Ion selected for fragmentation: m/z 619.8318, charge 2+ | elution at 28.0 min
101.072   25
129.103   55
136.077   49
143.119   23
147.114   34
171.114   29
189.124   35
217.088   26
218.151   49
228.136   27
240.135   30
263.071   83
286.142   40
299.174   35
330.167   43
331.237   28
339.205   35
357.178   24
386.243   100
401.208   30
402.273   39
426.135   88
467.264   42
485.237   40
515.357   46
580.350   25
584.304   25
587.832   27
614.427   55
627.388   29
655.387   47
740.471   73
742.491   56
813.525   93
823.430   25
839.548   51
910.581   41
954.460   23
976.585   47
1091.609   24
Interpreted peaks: 147.114 y(1), 218.151 y(2), 331.237 y(3), 402.273 y(4), 515.357 y(5), 614.427 y(6), 742.491 y(7), 813.525 y(8), 976.585 y(9), 1091.609 y(10), 263.071 b(2), 426.135 b(3), 129.103 y(1)-18, 587.832 precursor-64^2, 228.136 int(QV), 299.174 int(AQV), 101.072 immonium Q, 136.077 immonium Y
Candidate: M(ox)DYAQVLALAK
Confidence in the match: 99%
Elemental formula: C55H91N13O17S
Monoisotopic mass: 1237.6377 Da
Explained intensity: 51%
Protein: M20/DapE protein YgeY (DEACI_0290, A0A8S0W5B2)
Species: Acididesulfobacillus acetoxydans
Neutral mass: 1237.649 Da
Order not fixed by the main ion series: none
Likely co-fragmented peptide: TDLAVLQIPAAK/2 at m/z 620.37, with 330.167 b(3), 386.243 y(4), 401.208 b(4), 627.388 y(6), 740.471 y(7), 910.581 y(9)

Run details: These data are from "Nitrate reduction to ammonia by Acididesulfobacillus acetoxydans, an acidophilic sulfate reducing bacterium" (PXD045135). The analysed material came from Acididesulfobacillus acetoxydans. Digested with trypsin. Fragmentation: HCD; instrument: Orbitrap Exploris 480.